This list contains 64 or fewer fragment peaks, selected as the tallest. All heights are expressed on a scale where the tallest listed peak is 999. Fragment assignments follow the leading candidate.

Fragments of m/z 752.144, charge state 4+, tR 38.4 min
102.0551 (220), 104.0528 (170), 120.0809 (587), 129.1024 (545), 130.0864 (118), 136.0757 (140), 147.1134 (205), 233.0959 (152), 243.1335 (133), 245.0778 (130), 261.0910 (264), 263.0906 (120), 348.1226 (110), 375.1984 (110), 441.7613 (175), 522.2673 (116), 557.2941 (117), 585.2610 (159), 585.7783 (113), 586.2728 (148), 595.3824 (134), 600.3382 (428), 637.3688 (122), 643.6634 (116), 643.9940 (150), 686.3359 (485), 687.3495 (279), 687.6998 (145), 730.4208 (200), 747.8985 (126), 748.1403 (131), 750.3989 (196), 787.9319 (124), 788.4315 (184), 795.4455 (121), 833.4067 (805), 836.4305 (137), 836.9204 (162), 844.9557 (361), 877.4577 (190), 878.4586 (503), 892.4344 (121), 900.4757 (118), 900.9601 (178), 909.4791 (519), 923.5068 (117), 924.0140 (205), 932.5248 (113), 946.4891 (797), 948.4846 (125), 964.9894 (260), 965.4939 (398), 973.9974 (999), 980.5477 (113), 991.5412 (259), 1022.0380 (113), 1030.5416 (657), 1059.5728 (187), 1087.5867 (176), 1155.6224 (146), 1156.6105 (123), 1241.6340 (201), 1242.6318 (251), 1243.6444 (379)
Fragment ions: 973.9974 y16++, 833.4067 b7+, 946.4891 b8+, 1030.5416 y17++, 120.0809 immonium F, 129.1024 y1-H2O+, 909.4791 y15++, 878.4586 y22+++, 686.3359 b6+, 600.3382 y5+, 965.4939 y16-NH3++, 1243.6444 b21-NH3++, 844.9557 y14++, 964.9894 y16-H2O++, 102.0551 immonium E, 147.1134 y1+, 730.4208 y12++, 1059.5728 b9+, 788.4315 y13++ M+1, 900.9601 y15-NH3++, 836.4305 y14-NH3++, 243.1335 internal EL, 245.0778 internal DE, 787.9319 y13++, 130.0864 y1-NH3+, 900.4757 y15-H2O++, 557.2941 b5+, 1022.0380 y17-NH3++
Peptide call: KDELAEFLIEENDFSKDRILPNIEK
Probability: 99%
PTMs: none
Explained intensity: 64%
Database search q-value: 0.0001
Source protein: Flap endonuclease 1 (fen-1, Q6LXN6)
Probable second peptide in the scan: MESYIQNLFAER/2 at m/z 750.86, with 261.0910 b2+, 348.1226 b3+, 375.1984 y3+, 522.2673 y4+, 877.4577 y7+

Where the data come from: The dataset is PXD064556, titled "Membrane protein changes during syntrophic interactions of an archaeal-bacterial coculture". Organisms in this study: Nitratidesulfovibrio vulgaris str. Hildenborough and Methanococcus maripaludis S2. The sample: treatment: monoculture; material: whole cells; medium: CCMA medium, anaerobic, 37 °C; time: stationary phase. The protein sample was treated with trypsin for digestion. Data were collected with HCD fragmentation on Orbitrap Exploris 480.